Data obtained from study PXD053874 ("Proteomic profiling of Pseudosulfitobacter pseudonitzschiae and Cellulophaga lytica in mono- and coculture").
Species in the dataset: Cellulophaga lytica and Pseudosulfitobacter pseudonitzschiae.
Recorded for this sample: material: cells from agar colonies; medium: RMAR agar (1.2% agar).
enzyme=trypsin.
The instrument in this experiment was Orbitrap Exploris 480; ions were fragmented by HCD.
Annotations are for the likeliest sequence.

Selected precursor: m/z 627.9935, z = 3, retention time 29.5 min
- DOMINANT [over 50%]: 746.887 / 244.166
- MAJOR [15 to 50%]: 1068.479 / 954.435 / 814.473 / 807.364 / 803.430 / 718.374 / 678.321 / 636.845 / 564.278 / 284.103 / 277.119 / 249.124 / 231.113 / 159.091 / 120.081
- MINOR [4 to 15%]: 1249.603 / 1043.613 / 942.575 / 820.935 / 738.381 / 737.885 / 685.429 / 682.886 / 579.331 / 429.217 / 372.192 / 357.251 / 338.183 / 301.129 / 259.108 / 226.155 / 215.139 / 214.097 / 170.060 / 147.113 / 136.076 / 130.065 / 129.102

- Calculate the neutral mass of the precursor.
  Take the m/z, subtract 1.00728, multiply what remains by 3, and you get 1880.959 Da.

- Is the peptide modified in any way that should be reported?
  No reportable modification.

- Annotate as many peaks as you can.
  147.113  y1 +K
244.166  y2 +P
357.251  y3 +L
685.429  y6 +TIN
814.473  y7 +E
942.575  y8 +K
1043.613  y9 +T
579.331  y10 2+ +N
636.845  y11 2+ +D
718.374  y12 2+ +Y
746.887  y13 2+ +G
803.430  y14 2+ +L
277.119  b2 +EF
129.102  y1-H2O
226.155  y2-H2O
737.885  y13-H2O 2+
738.381  y13-NH3 2+
259.108  b2-H2O
372.192  b3-H2O
429.217  b4-H2O
249.124  a2
215.139  int. TI
120.081  imm. F
136.076  imm. Y

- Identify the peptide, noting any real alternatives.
  EFLGYDNTKETINLPK - 99%
Probably mixed in: WNFENPEYR/2 at m/z 627.78, with b2 301.129, y2 338.183, y4 564.278, y5 678.321, y6 807.364, y7 954.435, y8 1068.479